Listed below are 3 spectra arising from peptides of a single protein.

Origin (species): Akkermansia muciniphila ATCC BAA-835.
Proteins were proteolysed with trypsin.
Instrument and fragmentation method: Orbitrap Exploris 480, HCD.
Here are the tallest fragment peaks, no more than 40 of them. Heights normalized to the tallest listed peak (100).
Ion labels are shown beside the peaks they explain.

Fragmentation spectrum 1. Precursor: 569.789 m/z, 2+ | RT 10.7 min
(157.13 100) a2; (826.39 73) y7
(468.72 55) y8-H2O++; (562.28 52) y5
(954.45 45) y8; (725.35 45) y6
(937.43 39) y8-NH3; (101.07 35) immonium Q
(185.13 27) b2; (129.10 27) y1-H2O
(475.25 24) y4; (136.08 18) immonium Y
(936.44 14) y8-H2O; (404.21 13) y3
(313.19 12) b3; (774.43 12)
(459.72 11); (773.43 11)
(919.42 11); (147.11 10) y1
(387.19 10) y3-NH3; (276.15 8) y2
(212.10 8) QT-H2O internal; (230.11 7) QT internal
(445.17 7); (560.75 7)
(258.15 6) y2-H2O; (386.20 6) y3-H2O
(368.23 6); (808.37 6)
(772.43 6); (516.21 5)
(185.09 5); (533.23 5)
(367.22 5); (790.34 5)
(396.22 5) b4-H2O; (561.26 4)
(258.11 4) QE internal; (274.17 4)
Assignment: AIQTYSAQEK (99%)

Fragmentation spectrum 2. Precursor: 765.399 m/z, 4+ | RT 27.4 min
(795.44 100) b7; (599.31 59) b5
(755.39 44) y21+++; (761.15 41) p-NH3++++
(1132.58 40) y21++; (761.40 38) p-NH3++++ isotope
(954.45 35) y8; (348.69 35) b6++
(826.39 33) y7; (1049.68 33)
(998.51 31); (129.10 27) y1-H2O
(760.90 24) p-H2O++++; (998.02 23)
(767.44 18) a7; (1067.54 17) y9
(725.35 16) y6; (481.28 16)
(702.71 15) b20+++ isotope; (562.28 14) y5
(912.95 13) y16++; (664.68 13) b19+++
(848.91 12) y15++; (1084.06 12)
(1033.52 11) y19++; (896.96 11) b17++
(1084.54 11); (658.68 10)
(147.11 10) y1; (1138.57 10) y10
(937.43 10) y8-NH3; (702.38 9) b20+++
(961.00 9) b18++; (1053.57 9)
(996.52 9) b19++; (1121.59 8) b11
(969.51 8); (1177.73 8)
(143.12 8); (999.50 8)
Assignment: ERELAPVPTAGLKEDGEKAIQTYSAQEK (99%)

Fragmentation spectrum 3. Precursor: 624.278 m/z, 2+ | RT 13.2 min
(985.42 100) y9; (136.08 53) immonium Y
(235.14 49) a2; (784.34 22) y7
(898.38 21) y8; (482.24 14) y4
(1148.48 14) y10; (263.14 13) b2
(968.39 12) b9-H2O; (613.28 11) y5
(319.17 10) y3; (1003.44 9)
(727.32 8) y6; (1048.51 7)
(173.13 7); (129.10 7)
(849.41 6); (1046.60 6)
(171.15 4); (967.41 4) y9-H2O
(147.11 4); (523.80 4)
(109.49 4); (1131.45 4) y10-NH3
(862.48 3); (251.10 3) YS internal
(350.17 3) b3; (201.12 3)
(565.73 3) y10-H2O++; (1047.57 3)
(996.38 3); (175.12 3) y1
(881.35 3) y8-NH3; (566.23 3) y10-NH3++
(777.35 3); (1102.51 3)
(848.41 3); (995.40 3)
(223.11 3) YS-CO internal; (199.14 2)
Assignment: VYSNGNMYGSR (99%)

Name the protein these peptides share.
Organic solvent tolerance-like N-terminal domain-containing protein (Amuc_0678, B2UPY0).

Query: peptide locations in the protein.
ERELAPVPTAGLKEDGEKAIQTYSAQEK (62-89), AIQTYSAQEK (80-89), VYSNGNMYGSR (284-294).

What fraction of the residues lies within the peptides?
39 out of 319 residues (12%).